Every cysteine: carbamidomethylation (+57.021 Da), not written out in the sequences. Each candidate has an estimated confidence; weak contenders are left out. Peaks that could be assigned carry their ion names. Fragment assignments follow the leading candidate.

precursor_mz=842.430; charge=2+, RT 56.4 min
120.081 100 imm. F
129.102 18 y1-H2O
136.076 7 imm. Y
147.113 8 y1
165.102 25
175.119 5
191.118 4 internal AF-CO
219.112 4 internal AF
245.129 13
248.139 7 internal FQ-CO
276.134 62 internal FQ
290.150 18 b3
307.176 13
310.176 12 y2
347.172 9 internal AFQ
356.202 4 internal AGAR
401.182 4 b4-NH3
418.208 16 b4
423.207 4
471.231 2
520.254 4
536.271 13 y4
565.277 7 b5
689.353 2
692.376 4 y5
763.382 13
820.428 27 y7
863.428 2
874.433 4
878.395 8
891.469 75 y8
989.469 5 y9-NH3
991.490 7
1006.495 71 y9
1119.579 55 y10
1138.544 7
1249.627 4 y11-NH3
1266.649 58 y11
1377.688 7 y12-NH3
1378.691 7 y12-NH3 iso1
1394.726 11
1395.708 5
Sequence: AAFQFIDAGARPEYK
Probability correct: 99%
Mods: none
Molecular formula: C78H114N20O22
Theoretical neutral mass: 1682.8417 Da
Bond coverage: 10 of 14
Observed mass: 1682.845 Da
Order taken from the database: A1-F3, G9-A10, P12-E13

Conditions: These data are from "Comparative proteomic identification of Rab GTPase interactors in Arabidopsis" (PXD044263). This one is from Arabidopsis thaliana. The sample: strain: Col-0; material: roots; treatment: naphthyl acetic acid; dose: 5 µM; time: 3 days after treatment (17 days growth); medium: 0.3x Murashige and Skoog, 1% sucrose, liquid; extract: anti-GFP co-immunoprecipitation of crosslinked microsomes. The protease used was trypsin. Tandem mass spectra were obtained on Q Exactive.